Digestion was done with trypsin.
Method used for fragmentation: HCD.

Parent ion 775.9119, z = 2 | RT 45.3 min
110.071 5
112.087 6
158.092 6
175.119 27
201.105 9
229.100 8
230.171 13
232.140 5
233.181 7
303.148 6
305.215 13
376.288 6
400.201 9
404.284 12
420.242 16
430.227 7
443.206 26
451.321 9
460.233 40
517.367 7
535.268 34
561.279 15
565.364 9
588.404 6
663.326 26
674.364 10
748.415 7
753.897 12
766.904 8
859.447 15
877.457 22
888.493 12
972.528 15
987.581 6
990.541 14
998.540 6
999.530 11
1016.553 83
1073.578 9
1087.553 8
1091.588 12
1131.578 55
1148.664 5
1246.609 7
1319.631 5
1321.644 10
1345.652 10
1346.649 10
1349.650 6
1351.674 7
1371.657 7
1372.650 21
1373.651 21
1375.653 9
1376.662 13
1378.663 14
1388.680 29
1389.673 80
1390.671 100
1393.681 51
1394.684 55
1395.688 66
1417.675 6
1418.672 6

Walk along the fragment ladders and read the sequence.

A precursor at m/z 775.9119 with charge 2+ means a neutral mass of 1549.809 Da.

y series | from C-terminus | start H2O + H+ (19.018):
y1 175.119: +156.101 = R
y2 232.140: +57.021 = G
y4 460.233: +228.093 = a gap that may be D + L/I, or E + V, or M + P, or N + N (this step gives no order)
y5 561.279: +101.046 = T
y6 674.364: +113.085 = L/I
y8 888.493: +214.129 = a gap that may be L/I + T (this step gives no order)
y9 1016.553: +128.060 = Q
y10 1131.578: +115.025 = D
Gap from the last y ion to MH+: 419.24 = D with the terminal +304.21

b series from the N-terminal end, starting value H+ (1.007):
b1 420.242: +419.235 = D with the terminal +304.21
b2 535.268: +115.026 = D
b3 663.326: +128.058 = Q
b5 877.457: +214.131 = a gap that may be L/I + T (this step gives no order)
b6 990.541: +113.084 = L/I
b7 1091.588: +101.047 = T

That gives [+304.2071]-DDQ(214.131 Da)LT(228.093 Da)GR; these steps do not settle the rest. Leu and Ile weigh the same, so both are written L.

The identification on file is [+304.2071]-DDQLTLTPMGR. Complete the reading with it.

LT weighs 214.132, for the gap of 214.131.
PM weighs 228.093, for the gap of 228.093.
Peptide mass: 1549.809 Da (calculated).

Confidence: 0.99
Marked peaks:
  112.087 imm. R-NH3
  158.092 y1-NH3
  175.119 y1
  201.105 int(PM-CO)
  229.100 int(PM)
  232.140 y2
  305.215 intact tag
  420.242 b1
  443.206 y4-NH3
  460.233 y4
  535.268 b2
  561.279 y5
  663.326 b3
  674.364 y6
  766.904 p-H2O++
  859.447 b5-H2O
  877.457 b5
  888.493 y8
  972.528 b6-H2O
  990.541 b6
  998.540 y9-H2O
  999.530 y9-NH3
  1016.553 y9
  1073.578 b7-H2O
  1091.588 b7
  1131.578 y10